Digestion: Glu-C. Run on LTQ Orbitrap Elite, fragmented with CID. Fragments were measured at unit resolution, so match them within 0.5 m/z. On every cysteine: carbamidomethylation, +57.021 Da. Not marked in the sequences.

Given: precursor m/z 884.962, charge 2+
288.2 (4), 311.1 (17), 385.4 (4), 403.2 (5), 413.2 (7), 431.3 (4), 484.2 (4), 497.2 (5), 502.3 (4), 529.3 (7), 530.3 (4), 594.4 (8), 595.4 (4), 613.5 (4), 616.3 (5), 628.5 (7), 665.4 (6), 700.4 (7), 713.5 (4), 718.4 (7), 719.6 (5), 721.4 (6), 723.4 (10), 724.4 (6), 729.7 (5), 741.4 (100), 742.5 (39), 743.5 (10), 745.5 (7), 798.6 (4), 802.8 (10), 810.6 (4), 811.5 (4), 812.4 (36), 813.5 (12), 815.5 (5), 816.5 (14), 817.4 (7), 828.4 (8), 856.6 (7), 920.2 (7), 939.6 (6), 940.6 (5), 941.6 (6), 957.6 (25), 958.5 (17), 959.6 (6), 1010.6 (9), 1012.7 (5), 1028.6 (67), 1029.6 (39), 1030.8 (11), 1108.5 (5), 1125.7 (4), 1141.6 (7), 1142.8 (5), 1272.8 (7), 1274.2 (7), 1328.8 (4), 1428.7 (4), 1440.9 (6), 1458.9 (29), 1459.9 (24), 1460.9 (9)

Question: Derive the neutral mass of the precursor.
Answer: Using (m/z − 1.00728) × 2, the mass is 1767.909 Da.

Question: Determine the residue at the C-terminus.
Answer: The residue is glutamate (E).

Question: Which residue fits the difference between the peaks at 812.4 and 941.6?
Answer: The residue mass of glutamate (E) is 129.0, which matches the gap of 129.2.

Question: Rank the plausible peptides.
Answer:
1. VLKTWLSEAPFSVYE (confidence 99%)

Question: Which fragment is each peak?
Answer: y2 311.1; y4 497.2; y7 812.4; y8 941.6; y10 1141.6; y12 1428.7; b5 628.5; b7 828.4; b8 957.6; b10 1125.7; b11 1272.8; b13 1458.9; b7-H2O 810.6; b8-H2O 939.6; b13-H2O 1440.9; a6 713.5; b6-H2O or y6-H2O 723.4; y6 or b6 741.4; b9-H2O or y9-H2O 1010.6; y9 or b9 1028.6; y7 iso1 813.5; b8 iso1 958.5; y10 iso1 1142.8; b13 iso1 1459.9

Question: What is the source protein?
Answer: Mitochondrial import inner membrane translocase subunit tim44 (tim44, O60084), residues 308 to 322.